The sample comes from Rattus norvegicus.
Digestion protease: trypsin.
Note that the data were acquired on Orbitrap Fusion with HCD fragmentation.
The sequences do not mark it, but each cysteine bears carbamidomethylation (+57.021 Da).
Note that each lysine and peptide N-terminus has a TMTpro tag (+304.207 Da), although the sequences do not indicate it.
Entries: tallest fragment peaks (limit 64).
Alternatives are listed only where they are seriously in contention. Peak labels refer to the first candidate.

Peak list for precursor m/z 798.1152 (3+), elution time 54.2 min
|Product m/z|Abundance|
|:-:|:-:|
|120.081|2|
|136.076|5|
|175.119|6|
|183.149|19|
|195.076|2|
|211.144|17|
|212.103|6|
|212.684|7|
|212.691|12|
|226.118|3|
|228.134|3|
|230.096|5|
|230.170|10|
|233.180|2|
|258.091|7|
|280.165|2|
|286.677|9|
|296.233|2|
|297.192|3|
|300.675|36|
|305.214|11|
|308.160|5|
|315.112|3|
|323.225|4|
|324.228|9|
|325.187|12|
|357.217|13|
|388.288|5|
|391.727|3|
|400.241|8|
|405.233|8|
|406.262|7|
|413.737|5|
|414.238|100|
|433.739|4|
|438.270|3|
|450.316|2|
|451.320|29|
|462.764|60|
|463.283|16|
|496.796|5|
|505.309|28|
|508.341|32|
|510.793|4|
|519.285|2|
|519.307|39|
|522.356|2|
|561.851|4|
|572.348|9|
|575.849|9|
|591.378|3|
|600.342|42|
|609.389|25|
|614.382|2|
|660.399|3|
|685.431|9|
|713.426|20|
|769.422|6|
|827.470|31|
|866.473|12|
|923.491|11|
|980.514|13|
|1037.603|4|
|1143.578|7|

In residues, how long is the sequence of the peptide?
Its length is 17 residues.

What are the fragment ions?
b5++ = 414.24, b6++ = 462.76, b3 = 600.34, b7++ = 519.31, b3++ = 300.68, y2 = 508.34, b5 = 827.47, y1 = 451.32, y3 = 609.39, b4 = 713.43, int PL-CO = 183.15, int PL = 211.14, b2 = 463.28, b4++ = 357.22, y7 = 980.51, y5 = 866.47, int INP = 325.19, whole tag = 305.21, y6 = 923.49, int PLI = 324.23, a4 = 685.43, a3 = 572.35, b8++ = 575.85, b5-H2O++ = 405.23, y8 = 1143.58, int PC = 258.09, b1 = 406.26, int NP = 212.10, y4 = 769.42, immonium Y = 136.08, int PC-CO = 230.10, y5++ = 433.74, b7 = 1037.60, b7-NH3++ = 510.79, int IN = 228.13, int GPC = 315.11, y3-H2O = 591.38, int INPL = 438.27

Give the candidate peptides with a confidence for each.
1. TGHINPLIVYGGPCTGK (confident, 99%)

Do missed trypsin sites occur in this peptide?
No.

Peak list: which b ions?
b1, b2, b3, b4, b5, b6, b7 and b8.

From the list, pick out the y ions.
y1, y2, y3, y4, y5, y6, y7 and y8.